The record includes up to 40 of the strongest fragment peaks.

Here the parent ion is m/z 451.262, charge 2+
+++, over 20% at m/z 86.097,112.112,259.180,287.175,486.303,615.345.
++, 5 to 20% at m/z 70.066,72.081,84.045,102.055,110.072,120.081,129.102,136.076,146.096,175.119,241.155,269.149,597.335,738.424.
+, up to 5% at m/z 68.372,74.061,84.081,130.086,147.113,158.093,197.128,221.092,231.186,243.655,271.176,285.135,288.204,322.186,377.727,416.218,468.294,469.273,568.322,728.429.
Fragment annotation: 175.119 y1+; 288.204 y2+; 486.303 y4+; 243.655 y4++; 615.345 y5+; 728.429 y6+; 287.175 b2+; 416.218 b3+; 158.093 y1-NH3+; 271.176 y2-NH3+; 468.294 y4-H2O+; 469.273 y4-NH3+; 597.335 y5-H2O+; 146.096 a1+; 259.180 a2+; 70.066 immonium P; 74.061 immonium T; 84.045 immonium E-H2O; 86.097 immonium L/I; 102.055 immonium E; 120.081 immonium F
Shortlist:
* (+26)-FLEPTLR | 0.85
Modifications: an acetaldehyde adduct on the N-terminus; Theoretical neutral mass: 900.5069 Da; Cleavages seen: 5 of 6; Protein match: Aspartate--tRNA ligase, cytoplasmic (DARS1, P14868); Residues: 339-345; Measured neutral mass: 900.509 Da; Order not shown by the fragments: P4-T5

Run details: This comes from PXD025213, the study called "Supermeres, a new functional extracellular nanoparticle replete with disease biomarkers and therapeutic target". Derived from Homo sapiens. Digested with trypsin. Peptides were fragmented with HCD and the spectra were recorded on Q Exactive Plus.